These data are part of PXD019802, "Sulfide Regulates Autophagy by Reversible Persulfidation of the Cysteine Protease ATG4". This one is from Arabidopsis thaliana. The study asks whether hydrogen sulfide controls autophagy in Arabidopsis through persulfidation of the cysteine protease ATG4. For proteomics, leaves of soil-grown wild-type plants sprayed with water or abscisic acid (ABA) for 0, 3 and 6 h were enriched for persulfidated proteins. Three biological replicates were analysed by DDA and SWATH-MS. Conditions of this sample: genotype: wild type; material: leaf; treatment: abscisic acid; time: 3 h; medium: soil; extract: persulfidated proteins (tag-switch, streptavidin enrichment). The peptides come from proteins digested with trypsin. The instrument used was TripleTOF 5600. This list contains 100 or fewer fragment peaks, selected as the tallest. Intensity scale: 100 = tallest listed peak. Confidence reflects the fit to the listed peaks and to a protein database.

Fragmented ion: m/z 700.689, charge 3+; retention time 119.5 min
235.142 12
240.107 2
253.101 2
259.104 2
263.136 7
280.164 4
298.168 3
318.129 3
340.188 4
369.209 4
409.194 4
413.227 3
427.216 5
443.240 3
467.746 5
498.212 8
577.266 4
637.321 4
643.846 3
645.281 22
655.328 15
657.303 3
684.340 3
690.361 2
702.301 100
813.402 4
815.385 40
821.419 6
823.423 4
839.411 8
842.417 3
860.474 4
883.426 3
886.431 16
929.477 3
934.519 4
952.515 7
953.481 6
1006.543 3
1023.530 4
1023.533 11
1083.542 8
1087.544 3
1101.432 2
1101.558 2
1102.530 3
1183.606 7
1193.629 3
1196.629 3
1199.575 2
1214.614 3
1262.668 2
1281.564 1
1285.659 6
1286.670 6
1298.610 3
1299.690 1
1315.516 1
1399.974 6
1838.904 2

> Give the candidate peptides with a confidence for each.
  YVPLESLDPSLALGFYC[+57.0215]R 0.99

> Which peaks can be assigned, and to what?
235.14: a2
263.14: b2
318.13: y2-NH3
340.19: internal PLE
427.22: internal PLES
498.21: y3
645.28: y4
655.33: internal PLESLD
702.30: y5
815.39: y6
886.43: y7
1083.54: b10-H2O
1101.56: b10
1183.61: y10
1196.63: b11-H2O
1214.61: b11
1285.66: b12
1286.67: b12 iso1
1298.61: y11

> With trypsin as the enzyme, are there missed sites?
Missed cleavages: none.

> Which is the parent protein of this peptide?
Cysteine protease ATG4a (ATG4A, Q8S929), residues 393 to 410 (other genes whose proteins hold it: 2).